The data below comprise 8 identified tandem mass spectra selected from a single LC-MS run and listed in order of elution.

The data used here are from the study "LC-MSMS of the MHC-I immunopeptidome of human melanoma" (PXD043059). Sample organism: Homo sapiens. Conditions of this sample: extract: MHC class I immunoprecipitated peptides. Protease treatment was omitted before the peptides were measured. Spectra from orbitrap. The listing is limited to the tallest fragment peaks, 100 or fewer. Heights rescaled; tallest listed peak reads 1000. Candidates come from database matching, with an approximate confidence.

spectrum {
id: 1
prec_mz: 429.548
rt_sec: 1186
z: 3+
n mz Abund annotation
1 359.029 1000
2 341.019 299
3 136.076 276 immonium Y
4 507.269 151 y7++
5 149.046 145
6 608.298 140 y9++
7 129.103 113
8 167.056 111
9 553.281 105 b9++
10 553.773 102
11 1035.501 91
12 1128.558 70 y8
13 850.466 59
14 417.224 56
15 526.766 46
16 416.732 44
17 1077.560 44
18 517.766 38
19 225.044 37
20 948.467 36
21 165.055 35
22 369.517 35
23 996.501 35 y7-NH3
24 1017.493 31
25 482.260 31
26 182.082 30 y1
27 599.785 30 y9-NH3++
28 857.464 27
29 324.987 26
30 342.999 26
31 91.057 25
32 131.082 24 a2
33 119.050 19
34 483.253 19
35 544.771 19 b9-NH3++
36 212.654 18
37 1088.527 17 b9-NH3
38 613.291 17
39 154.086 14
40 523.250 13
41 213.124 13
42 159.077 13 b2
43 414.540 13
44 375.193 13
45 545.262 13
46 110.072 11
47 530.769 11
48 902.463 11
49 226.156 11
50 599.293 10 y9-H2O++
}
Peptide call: ASDKRRNYNY
Probability correct: 90%
Runners-up: none
Chemical formula: C54H83N19O18; Bonds covered: 4 of 9; From protein: DNA repair protein RAD50 (RAD50, Q92878); Order taken from the database: K4-N9

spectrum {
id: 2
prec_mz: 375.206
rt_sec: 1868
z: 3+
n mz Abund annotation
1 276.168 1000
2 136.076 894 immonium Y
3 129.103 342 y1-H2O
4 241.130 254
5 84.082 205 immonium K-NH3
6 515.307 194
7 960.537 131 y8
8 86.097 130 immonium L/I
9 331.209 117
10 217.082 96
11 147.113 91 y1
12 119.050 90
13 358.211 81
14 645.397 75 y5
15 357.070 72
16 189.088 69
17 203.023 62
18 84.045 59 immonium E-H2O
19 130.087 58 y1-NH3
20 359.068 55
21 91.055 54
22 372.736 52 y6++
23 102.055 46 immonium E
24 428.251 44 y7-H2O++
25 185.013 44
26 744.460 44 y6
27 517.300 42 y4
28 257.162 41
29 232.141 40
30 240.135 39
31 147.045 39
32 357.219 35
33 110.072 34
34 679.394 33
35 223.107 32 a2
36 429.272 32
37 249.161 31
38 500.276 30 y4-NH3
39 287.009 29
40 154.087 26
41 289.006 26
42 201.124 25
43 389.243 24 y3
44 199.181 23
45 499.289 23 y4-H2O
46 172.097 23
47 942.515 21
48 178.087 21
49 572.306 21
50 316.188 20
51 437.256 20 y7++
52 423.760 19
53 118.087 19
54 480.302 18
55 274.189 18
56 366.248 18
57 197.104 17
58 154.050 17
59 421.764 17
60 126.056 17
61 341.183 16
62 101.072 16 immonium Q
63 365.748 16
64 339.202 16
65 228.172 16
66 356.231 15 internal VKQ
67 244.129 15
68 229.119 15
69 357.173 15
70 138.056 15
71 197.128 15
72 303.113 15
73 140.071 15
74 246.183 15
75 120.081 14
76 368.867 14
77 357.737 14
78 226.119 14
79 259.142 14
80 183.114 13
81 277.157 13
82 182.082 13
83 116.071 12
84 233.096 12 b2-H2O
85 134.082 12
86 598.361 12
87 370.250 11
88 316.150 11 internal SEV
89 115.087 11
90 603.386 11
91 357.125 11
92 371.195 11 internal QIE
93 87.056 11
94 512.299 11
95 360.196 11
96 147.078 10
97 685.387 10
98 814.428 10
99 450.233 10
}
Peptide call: YSEVKQIEK
Probability correct: 99%
Runners-up: none
Chemical formula: C50H82N12O17; Bonds covered: 7 of 8; From protein: DnaJ homolog subfamily C member 8 (DNAJC8, O75937); Order taken from the database: I7-E8

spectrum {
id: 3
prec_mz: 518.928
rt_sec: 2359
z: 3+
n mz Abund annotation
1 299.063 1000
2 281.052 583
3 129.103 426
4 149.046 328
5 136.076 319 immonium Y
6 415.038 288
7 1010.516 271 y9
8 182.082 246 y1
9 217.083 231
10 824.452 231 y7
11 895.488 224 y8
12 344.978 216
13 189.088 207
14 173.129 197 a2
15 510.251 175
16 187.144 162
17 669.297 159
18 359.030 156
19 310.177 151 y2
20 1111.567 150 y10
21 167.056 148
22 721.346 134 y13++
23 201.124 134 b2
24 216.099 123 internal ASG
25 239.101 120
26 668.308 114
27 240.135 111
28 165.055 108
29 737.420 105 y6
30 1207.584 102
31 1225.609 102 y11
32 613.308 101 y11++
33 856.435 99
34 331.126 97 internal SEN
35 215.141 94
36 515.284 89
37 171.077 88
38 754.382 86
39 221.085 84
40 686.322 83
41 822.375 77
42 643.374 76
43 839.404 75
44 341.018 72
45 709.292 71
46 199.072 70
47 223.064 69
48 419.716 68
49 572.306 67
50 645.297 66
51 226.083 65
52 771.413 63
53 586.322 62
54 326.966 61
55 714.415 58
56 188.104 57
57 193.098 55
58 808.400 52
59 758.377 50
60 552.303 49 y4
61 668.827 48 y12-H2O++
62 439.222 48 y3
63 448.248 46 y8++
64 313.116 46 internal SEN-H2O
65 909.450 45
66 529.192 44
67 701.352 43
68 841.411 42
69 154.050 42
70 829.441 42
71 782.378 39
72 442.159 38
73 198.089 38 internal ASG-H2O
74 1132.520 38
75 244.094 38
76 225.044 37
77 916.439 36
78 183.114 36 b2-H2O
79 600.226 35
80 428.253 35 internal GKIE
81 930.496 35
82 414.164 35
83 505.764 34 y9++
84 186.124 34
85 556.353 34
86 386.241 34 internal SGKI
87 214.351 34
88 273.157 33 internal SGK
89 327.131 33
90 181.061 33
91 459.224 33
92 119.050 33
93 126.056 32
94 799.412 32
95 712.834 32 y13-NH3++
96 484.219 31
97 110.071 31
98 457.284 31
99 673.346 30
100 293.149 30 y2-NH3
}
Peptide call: ISENTDASGKIEKY
Probability correct: 99%
Runners-up: none
Chemical formula: C66H107N17O26; Bonds covered: 12 of 13; From protein: LIM domain and actin-binding protein 1 (LIMA1, Q9UHB6); Order taken from the database: G9-K10

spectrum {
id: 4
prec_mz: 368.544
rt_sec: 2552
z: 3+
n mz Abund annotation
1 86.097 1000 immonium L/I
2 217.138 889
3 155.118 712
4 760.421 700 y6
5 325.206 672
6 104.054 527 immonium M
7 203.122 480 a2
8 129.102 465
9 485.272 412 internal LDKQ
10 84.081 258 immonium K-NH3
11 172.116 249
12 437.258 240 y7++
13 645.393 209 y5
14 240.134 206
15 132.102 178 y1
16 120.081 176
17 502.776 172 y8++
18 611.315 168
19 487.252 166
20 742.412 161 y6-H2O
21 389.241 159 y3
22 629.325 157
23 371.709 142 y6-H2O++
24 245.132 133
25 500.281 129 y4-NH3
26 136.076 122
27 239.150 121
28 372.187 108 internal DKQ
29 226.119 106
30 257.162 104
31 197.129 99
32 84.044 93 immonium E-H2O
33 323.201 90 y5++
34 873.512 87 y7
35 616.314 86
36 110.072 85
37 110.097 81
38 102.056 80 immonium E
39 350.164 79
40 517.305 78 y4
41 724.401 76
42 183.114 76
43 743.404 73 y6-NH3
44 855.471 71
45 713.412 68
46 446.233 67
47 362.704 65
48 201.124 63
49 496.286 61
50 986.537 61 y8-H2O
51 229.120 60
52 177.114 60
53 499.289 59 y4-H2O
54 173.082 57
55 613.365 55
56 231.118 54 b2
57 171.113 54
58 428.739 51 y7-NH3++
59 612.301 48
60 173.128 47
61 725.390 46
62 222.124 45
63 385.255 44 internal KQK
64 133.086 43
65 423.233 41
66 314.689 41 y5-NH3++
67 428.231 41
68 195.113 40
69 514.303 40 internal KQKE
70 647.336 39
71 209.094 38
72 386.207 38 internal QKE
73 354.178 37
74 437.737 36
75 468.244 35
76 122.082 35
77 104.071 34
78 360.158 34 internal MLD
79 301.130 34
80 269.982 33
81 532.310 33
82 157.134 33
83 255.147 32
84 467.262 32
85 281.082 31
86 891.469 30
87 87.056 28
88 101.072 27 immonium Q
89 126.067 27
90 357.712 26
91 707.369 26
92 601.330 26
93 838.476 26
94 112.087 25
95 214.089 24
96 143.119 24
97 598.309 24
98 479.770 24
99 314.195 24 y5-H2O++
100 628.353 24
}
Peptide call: VMLDKQKEL
Probability correct: 99%
Runners-up: none
Chemical formula: C48H86N12O15S; Bonds covered: 7 of 8; From protein: Signal transducer and activator of transcription 1-alpha/beta (STAT1, P42224); Order taken from the database: K7-E8

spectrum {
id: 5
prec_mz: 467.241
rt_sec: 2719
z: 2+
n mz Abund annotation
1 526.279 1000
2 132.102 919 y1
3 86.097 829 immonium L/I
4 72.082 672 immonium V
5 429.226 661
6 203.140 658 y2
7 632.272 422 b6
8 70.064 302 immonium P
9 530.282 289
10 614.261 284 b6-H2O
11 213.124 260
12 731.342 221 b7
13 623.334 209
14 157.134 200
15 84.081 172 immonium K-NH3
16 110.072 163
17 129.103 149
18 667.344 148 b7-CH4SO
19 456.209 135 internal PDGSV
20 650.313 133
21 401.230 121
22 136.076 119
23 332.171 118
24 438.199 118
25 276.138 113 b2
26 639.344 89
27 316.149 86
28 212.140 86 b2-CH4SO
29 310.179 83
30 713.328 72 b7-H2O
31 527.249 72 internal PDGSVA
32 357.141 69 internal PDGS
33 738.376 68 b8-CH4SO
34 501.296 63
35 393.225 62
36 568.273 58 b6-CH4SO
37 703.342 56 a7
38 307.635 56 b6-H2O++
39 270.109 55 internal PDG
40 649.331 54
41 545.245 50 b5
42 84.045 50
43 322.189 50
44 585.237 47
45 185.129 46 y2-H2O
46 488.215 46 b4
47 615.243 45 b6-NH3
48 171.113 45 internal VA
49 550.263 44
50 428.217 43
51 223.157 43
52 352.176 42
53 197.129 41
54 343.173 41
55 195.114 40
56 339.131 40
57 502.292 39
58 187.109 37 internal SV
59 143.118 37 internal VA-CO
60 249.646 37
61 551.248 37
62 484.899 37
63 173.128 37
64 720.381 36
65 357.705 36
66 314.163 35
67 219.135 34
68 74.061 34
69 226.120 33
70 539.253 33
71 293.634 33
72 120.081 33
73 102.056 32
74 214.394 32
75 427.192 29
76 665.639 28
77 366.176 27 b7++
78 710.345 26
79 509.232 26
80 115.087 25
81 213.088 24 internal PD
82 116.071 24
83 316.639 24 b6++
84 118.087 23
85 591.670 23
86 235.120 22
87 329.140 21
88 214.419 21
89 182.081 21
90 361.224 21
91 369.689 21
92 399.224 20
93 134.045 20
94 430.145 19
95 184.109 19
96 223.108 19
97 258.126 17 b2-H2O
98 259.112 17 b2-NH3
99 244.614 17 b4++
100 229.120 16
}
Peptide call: KM[Oxidation]PDGSVAL
Probability correct: 99%
Runners-up: none
Chemical formula: C39H68N10O14S; Bonds covered: 6 of 8; From protein: tRNA wybutosine-synthesizing protein 2 homolog (TRMT12, Q53H54); Order taken from the database: K1-M2, P3-D4

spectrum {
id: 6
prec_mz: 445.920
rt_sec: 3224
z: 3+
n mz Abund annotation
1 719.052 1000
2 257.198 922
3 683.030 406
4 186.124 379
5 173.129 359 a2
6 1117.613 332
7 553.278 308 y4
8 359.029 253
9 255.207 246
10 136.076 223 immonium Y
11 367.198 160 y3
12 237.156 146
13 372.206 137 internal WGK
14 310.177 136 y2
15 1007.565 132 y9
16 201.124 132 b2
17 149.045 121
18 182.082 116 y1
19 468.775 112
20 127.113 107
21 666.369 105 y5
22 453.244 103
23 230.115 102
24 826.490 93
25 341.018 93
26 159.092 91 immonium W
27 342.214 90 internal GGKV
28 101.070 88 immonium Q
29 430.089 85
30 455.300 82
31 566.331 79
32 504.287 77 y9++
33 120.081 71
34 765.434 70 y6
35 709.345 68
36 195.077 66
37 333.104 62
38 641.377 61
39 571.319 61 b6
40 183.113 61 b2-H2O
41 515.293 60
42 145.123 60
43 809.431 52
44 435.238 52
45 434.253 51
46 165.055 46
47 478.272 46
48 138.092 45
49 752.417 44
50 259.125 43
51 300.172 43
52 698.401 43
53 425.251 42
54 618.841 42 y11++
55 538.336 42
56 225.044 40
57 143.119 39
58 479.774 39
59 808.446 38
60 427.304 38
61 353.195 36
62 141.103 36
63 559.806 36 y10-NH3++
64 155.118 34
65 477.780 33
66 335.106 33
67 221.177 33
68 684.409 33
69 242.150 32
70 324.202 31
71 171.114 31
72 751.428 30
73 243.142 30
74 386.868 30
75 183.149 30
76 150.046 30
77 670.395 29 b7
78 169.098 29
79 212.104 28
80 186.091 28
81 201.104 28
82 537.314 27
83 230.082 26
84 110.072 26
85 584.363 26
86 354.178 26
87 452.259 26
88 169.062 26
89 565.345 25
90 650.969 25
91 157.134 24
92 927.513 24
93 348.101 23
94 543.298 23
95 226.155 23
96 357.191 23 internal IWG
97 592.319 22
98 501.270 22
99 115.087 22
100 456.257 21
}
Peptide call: VTQGGKVIWGKY
Probability correct: 99%
Runners-up: none
Chemical formula: C63H98N16O16; Bonds covered: 9 of 11; From protein: Ribosome biogenesis protein NSA2 homolog (NSA2, O95478); Order taken from the database: G4-K6

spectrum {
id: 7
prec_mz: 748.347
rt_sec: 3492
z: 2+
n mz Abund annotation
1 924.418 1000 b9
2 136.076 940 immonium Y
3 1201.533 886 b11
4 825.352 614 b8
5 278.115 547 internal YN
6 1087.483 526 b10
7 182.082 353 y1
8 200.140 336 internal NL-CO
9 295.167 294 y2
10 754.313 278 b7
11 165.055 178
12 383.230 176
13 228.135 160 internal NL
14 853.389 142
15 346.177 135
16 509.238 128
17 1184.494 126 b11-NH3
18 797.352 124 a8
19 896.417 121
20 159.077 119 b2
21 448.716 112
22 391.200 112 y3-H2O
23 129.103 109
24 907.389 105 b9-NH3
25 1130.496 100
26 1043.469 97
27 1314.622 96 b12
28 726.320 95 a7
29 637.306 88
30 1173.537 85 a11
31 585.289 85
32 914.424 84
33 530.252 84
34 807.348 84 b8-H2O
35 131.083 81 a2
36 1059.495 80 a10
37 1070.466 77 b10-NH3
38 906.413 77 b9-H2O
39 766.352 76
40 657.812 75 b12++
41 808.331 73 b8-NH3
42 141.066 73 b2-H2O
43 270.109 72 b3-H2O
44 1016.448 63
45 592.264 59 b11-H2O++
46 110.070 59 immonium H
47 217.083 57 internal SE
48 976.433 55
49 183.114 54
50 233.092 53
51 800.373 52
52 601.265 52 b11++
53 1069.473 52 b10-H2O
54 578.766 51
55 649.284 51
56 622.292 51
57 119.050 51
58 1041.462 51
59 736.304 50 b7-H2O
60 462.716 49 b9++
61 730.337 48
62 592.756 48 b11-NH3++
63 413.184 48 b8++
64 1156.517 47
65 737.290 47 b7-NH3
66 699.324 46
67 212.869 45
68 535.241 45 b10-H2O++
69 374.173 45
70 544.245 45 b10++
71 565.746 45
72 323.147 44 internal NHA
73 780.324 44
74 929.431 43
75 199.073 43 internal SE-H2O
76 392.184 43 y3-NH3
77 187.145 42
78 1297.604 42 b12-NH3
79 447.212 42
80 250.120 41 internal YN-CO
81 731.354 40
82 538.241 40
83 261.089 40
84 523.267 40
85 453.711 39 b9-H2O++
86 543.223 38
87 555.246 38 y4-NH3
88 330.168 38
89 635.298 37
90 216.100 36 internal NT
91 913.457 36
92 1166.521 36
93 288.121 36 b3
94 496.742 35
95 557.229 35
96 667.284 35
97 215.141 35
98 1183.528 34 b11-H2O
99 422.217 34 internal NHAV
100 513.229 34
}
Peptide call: ASENTNHAVYNLY
Probability correct: 99%
Runners-up: none
Chemical formula: C65H94N18O23; Bonds covered: 8 of 12; From protein: Ubiquitin carboxyl-terminal hydrolase 2 (USP2, O75604); Order taken from the database: A1-S2, N4-H7

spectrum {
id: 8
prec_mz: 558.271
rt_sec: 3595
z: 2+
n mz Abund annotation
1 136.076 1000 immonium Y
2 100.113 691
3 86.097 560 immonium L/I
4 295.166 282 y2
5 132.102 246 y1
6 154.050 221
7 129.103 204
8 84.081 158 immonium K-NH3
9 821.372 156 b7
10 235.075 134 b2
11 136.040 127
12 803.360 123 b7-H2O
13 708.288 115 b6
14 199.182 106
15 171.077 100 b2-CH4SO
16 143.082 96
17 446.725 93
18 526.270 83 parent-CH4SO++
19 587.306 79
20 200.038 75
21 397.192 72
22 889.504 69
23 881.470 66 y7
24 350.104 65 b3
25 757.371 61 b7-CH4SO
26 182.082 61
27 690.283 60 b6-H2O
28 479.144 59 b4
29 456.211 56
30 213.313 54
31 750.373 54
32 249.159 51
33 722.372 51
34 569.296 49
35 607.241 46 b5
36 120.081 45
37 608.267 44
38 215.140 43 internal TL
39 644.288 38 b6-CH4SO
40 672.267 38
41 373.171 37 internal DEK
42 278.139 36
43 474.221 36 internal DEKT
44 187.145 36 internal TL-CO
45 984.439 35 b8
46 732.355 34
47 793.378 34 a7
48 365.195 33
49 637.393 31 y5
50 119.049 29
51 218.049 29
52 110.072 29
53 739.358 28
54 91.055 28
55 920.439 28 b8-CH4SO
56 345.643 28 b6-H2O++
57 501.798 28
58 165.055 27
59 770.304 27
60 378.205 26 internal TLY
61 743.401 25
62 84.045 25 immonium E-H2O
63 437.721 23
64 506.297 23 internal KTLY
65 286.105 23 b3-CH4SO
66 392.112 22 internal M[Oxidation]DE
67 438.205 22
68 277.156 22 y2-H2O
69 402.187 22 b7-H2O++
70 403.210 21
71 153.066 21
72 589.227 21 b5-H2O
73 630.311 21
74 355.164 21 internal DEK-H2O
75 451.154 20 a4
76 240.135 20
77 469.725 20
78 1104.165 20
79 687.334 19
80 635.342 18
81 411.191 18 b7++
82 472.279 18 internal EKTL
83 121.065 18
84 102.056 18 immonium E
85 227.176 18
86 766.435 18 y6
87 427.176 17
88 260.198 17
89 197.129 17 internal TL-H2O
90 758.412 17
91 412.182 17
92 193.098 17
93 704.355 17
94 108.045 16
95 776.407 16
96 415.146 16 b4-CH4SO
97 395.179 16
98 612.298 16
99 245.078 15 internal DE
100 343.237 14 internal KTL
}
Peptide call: SM[Oxidation]DEKTLYL
Probability correct: 99%
Runners-up: none
Chemical formula: C48H78N10O18S; Bonds covered: 7 of 8; From protein: Integrin alpha-9 (ITGA9, Q13797); Order taken from the database: S1-M2